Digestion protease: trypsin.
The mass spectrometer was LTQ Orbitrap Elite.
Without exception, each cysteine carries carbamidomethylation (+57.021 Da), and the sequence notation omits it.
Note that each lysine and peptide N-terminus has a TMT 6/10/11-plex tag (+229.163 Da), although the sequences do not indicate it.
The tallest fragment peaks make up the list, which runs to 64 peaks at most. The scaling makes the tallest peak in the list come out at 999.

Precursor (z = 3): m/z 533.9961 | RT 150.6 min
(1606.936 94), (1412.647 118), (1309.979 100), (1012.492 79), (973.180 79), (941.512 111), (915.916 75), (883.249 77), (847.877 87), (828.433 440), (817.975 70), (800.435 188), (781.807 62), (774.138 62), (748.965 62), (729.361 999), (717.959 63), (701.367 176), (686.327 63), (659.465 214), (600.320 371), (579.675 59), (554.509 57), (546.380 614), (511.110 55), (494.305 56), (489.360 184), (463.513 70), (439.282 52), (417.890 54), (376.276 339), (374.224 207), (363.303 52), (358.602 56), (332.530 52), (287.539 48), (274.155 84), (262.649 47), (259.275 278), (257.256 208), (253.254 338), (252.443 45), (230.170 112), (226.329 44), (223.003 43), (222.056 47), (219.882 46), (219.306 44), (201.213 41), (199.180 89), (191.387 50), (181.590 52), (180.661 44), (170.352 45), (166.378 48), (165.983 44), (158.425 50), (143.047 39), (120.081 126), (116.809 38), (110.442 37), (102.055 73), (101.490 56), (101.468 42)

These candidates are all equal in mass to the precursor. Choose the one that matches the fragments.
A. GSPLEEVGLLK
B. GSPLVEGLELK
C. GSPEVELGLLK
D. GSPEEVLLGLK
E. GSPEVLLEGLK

Candidate D, GSPEEVLLGLK. Matches (b and y ions) = 5 for A, 3 for B, 7 for C, 9 for D and 5 for E.

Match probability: 0.99
Assigned peaks: 102.055 is imm. E, 230.170 is cleaved tag, 374.224 is b2, 376.276 is y1, 489.360 is y2, 546.380 is y3, 600.320 is b4, 659.465 is y4, 701.367 is a5, 729.361 is b5, 800.435 is a6, 828.433 is b6, 941.512 is b7